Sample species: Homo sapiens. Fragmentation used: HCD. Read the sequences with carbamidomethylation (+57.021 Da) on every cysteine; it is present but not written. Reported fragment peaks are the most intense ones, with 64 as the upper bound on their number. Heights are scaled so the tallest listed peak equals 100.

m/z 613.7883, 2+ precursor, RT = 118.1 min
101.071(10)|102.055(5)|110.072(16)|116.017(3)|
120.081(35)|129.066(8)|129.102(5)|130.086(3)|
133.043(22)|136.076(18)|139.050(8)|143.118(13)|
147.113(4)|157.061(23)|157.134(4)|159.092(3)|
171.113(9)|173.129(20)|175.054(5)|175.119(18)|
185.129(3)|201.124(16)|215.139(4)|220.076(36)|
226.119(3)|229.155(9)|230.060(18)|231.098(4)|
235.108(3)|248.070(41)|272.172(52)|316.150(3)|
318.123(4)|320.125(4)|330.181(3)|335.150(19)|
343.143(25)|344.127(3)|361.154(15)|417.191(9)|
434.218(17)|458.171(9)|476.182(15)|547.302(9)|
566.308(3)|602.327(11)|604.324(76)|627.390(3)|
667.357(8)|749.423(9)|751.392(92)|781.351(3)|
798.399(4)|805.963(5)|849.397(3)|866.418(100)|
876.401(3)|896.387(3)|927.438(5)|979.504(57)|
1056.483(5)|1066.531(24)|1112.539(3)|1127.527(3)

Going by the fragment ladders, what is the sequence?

With a charge of 2+, the precursor at m/z 613.7883 amounts to 1225.562 Da as a neutral molecule.

Series: y; read from: C-terminus; start: water plus a proton (19.018):
y1 175.119: +156.101 = R
y2 335.150: +160.031 = C(+57.02)
y3 434.218: +99.068 = V
y4 547.302: +113.084 = L/I
y5 604.324: +57.022 = G
y6 751.392: +147.068 = F
y7 866.418: +115.026 = D
y8 979.504: +113.086 = L/I
y9 1066.531: +87.027 = S
MH+ - last y ion: 160.04 = C(+57.02)

b series (read from the N-terminus; start 1.007, a proton):
b2 248.070: +247.063 = a mass that would fit C(+57.02) + S
b3 361.154: +113.084 = L/I
b4 476.182: +115.028 = D

The matched peptide reads CSLDFGLVCR and has a calculated mass of 1225.558 Da. The steps do not tell L from I, so the letters chosen there are not shown by the ladders.

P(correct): 0.99
Assignments:
866.418 y7
751.392 y6
604.324 y5
979.504 y8
248.070 b2
220.076 a2
120.081 Imm-F
343.143 b3-18
1066.531 y9
133.043 a1
173.129 internal SL-28
335.150 y2
175.119 y1
230.060 b2-18
434.218 y3
201.124 internal SL
361.154 b3
476.182 b4
143.118 internal GL-28
171.113 internal GL
458.171 b4-18
547.302 y4
417.191 y3-17
320.125 internal DFG
318.123 y2-17
316.150 internal SLD
849.397 y7-17